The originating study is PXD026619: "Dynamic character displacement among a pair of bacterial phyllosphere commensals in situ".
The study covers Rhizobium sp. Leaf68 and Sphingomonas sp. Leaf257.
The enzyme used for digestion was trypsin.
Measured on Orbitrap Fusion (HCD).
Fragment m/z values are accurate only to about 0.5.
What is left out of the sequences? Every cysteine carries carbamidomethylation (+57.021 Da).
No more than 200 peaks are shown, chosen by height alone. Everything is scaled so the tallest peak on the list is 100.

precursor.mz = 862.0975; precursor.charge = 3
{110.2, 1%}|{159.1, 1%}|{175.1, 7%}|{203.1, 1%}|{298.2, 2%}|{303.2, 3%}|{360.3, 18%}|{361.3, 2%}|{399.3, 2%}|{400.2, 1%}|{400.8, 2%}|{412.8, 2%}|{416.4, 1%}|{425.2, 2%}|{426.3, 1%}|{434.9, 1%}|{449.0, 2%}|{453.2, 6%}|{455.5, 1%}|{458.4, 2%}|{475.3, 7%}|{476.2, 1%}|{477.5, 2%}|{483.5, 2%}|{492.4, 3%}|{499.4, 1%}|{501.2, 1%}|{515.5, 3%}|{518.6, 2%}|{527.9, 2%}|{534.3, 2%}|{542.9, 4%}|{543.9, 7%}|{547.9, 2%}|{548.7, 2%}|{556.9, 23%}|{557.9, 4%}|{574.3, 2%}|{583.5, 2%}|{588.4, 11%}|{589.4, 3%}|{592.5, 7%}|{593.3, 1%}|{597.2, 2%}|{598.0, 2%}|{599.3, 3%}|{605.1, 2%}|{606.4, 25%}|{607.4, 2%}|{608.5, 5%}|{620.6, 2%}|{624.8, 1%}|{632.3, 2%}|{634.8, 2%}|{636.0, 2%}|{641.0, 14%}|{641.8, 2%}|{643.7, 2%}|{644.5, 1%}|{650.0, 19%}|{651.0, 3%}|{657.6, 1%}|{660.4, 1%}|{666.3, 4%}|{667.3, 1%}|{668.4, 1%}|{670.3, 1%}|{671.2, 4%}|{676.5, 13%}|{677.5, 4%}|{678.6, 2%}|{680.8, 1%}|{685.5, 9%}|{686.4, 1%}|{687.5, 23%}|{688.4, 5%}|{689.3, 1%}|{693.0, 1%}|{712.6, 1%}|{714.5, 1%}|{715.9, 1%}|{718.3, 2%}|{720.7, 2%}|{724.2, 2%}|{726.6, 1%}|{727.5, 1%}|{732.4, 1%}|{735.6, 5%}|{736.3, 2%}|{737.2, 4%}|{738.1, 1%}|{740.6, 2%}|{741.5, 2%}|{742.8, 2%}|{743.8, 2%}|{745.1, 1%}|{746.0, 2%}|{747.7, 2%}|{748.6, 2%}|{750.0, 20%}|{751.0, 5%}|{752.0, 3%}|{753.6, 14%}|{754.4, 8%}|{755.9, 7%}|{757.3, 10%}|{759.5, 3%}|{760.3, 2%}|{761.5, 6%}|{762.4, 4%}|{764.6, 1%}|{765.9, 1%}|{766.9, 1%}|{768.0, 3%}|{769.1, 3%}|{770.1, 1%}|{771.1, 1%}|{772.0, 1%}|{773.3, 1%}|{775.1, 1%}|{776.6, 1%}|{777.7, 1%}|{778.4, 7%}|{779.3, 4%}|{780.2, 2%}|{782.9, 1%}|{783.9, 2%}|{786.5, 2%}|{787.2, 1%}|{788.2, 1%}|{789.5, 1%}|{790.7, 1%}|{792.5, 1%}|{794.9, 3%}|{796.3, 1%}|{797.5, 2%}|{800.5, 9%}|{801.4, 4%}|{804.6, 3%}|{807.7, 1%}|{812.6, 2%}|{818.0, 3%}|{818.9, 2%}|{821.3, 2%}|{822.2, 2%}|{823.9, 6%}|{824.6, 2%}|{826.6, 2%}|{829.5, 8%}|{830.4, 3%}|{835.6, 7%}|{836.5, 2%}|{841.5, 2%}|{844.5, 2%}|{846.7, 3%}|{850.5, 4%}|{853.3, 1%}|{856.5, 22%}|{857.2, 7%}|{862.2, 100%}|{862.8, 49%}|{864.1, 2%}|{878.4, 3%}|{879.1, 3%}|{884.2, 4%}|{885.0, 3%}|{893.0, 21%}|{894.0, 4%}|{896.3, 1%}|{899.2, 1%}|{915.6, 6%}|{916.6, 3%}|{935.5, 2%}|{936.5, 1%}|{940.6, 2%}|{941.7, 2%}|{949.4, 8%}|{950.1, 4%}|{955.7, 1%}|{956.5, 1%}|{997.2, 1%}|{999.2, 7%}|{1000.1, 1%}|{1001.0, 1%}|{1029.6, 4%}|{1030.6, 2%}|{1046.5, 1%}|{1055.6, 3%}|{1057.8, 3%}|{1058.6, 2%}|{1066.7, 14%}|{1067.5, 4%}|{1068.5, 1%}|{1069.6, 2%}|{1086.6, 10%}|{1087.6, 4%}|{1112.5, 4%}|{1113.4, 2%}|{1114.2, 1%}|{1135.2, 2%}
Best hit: DSIHGRYPGEVSAEGNDIVIDGKR
Estimated confidence: very strong
Monoisotopic mass: 2583.2677 Da
Mass error: +1.1 ppm
Bond coverage: 20 of 23
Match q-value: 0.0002
Protein match: Glyceraldehyde-3-phosphate dehydrogenase (gapA, A0A147J2A9)
Labelled peaks: 175.1: y1 +R, 303.2: y2 +K, 360.3: y3 +G, 475.3: y4 +D, 588.4: y5 +I, 687.5: y6 +V, 800.5: y7 +I, 915.6: y8 +D, 1029.6: y9 +N, 1086.6: y10 +G, 608.5: y11++ +E, 737.2: y14++ +VSA, 1066.7: y20++, 757.3: y21+++ +H, 203.1: b2 +DS, 453.2: b4 +IH, 666.3: b6 +GR, 829.5: b7 +Y, 492.4: b9++ +PG, 1112.5: b10 +E, 556.9: b10++, 606.4: b11++ +V, 650.0: b12++ +S, 685.5: b13++ +A, 750.0: b14++ +E, 778.4: b15++ +G, 835.6: b16++ +N, 893.0: b17++ +D, 949.4: b18++ +I, 999.2: b19++ +V, 1055.6: b20++ +I, 1069.6: y10-NH3, 298.2: b3-H2O, 676.5: b13-H2O++, 940.6: b18-H2O++, 425.2: a4, 856.5: precursor-H2O+++, 361.3: y3 M+1, 476.2: y4 M+1, 589.4: y5 M+1, 667.3: b6 M+1, 688.4: y6 M+1, 830.4: b7 M+1, 916.6: y8 M+1, 1030.6: y9 M+1, 1087.6: y10 M+1, 1113.4: b10 M+1